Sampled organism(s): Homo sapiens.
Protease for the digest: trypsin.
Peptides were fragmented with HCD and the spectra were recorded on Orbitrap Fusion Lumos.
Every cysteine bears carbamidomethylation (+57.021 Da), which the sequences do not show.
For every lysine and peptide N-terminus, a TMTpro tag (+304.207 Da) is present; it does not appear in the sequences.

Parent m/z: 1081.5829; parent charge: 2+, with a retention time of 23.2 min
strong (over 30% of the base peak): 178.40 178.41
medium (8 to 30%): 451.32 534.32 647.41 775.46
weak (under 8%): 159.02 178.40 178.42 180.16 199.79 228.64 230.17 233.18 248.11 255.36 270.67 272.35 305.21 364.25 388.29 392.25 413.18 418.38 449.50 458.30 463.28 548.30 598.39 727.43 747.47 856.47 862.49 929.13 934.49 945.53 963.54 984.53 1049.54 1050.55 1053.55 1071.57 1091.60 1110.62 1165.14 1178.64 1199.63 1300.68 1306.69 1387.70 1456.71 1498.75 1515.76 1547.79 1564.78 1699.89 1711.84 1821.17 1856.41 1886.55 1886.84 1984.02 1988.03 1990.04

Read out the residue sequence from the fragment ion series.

For precursor m/z 1081.5829 and charge 2+: neutral mass 2161.151 Da.

From the C-terminus, the y series, with water plus one proton (19.018) as its origin:
y1 451.32: +432.30 = K(+304.21)
y2 598.39: +147.07 = F
y3 727.43: +129.04 = E
y4 856.47: +129.04 = E
y5 984.53: +128.06 = Q
y6 1071.57: +87.04 = S
y7 1199.63: +128.06 = Q
y8 1300.68: +101.05 = T
y9 1387.70: +87.02 = S
y10 1515.76: +128.06 = Q
y12 1699.89: +184.13 = a mass that would fit A + L/I
What is left from the last y ion to MH+: 462.27 = a mass that would fit A + S, or G + T, after taking off the terminal +304.21

Stepping through the b ions from the N-terminus, beginning from a proton (1.007):
b1 392.25: +391.24 = S with the terminal +304.21
b2 463.28: +71.03 = A
b3 534.32: +71.04 = A
b4 647.41: +113.09 = L/I
b5 775.46: +128.05 = Q
b6 862.49: +87.03 = S
b7 963.54: +101.05 = T
b8 1091.60: +128.06 = Q
b9 1178.64: +87.04 = S
b10 1306.69: +128.05 = Q
b12 1564.78: +258.09 = maybe E + E
b13 1711.84: +147.06 = F
(MH+ - H2O) less the final b ion: 432.31 = K(+304.21)

Peptide: SAALQSTQSQEEFK | calculated mass: 2161.151 Da. The mass differences alone cannot distinguish L from I.

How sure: confident, 99%
Explained peaks:
305.21 tag ion
364.25 a1+
392.25 b1+
451.32 y1+
463.28 b2+
534.32 b3+
598.39 y2+
647.41 b4+
727.43 y3+
747.47 a5+
775.46 b5+
856.47 y4+
862.49 b6+
945.53 b7-H2O+
963.54 b7+
984.53 y5+
1053.55 y6-H2O+
1071.57 y6+
1091.60 b8+
1178.64 b9+
1199.63 y7+
1300.68 y8+
1306.69 b10+
1387.70 y9+
1498.75 y10-NH3+
1515.76 y10+
1564.78 b12+
1699.89 y12+
1711.84 b13+